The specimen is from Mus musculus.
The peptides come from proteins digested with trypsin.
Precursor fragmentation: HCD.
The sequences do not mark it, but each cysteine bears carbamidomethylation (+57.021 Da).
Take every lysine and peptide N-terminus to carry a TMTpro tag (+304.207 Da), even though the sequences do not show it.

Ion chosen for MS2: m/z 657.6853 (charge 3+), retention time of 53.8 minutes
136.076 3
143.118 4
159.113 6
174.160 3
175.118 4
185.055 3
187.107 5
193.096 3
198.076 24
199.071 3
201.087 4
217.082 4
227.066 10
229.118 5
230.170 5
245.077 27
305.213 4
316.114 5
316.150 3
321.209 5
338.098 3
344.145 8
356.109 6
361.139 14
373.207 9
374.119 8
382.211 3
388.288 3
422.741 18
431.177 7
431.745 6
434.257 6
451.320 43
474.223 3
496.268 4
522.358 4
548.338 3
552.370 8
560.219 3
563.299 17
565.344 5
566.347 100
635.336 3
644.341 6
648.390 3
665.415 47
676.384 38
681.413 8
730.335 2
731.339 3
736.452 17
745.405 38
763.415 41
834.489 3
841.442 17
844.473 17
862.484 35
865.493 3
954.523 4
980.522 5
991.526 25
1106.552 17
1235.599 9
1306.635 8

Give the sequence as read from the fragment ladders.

The uncharged mass of the precursor at m/z 657.6853 (3+) is 1970.034 Da.

y ladder, read from the C-terminal end, beginning with water plus a proton (19.018):
y1 451.320: +432.302 = K(+304.21)
y2 566.347: +115.027 = D
y3 665.415: +99.068 = V
y4 736.452: +71.037 = A
y5 865.493: +129.041 = E
y6 980.522: +115.029 = D
Mass difference, last y ion to MH+: 990.52 = a stretch of undetermined residues

Beginning at a proton (1.007), read the b ions from the N-terminus:
b1 434.257: +433.250 = E with the terminal +304.21
b2 563.299: +129.042 = E
b3 676.384: +113.085 = L/I
b4 763.415: +87.031 = S
b5 862.484: +99.069 = V
b6 991.526: +129.042 = E
b7 1106.552: +115.026 = D
b8 1235.599: +129.047 = E
b9 1306.635: +71.036 = A
MH+ minus water minus the last b ion: 646.40 = a stretch of undetermined residues

The peptide assignment is EEISVEDEAVDK, for which the calculated mass is 1970.034 Da. The ladders do not distinguish L from I.

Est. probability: 99%
Labelled peaks: 451.320 y1; 566.347 y2; 665.415 y3; 736.452 y4; 865.493 y5; 980.522 y6; 434.257 b1; 563.299 b2; 676.384 b3; 763.415 b4; 862.484 b5; 991.526 b6; 1106.552 b7; 1235.599 b8; 1306.635 b9; 548.338 y2-H2O; 745.405 b4-H2O; 844.473 b5-H2O; 648.390 a3; 834.489 a5; 159.113 int. SV-CO; 187.107 int. SV; 201.087 int. EA; 217.082 int. ED-CO; 227.066 int. ED-H2O; 229.118 int. VE; 245.077 int. ED; 316.114 int. DEA; 316.150 int. SVE; 344.145 int. VED; 356.109 int. EDE-H2O; 374.119 int. EDE; 431.177 int. SVED; 305.213 whole tag